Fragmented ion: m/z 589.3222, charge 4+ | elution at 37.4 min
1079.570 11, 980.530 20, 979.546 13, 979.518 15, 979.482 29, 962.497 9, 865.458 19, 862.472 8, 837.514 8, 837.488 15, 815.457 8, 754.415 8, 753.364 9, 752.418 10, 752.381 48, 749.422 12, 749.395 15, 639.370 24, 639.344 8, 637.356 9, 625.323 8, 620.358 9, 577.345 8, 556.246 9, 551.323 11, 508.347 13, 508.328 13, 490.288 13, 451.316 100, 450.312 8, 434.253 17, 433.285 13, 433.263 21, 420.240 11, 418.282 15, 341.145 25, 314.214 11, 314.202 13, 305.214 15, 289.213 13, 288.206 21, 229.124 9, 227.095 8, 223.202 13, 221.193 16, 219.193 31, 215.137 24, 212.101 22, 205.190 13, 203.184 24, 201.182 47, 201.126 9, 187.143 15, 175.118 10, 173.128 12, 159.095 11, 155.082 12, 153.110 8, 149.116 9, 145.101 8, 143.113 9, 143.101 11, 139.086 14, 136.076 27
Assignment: (itraq8)-QGFDLNVPGGEVDASLK(itraq8) [99%]
Error: -6.0 ppm
Share of listed intensity explained: 29%
Protein: AHNAK nucleoprotein (AHNAK, A0ABI8ARF9)
Measured neutral mass: 2353.260 Da
Stretches of unproven order: V7-V12, D13-L16
Fragment annotation:
451.32  y1
837.49  y5
433.26  b1
490.29  b2
637.36  b3
752.38  b4
865.46  b5
979.52  b6
962.50  b6-NH3
212.10  int(PGG)
341.15  int(PGGE)

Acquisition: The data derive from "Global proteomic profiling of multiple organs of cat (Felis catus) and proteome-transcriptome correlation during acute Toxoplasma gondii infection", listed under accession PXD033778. In terms of species, the sample is from Felis catus. Protease: trypsin. Acquisition was done on TripleTOF 5600.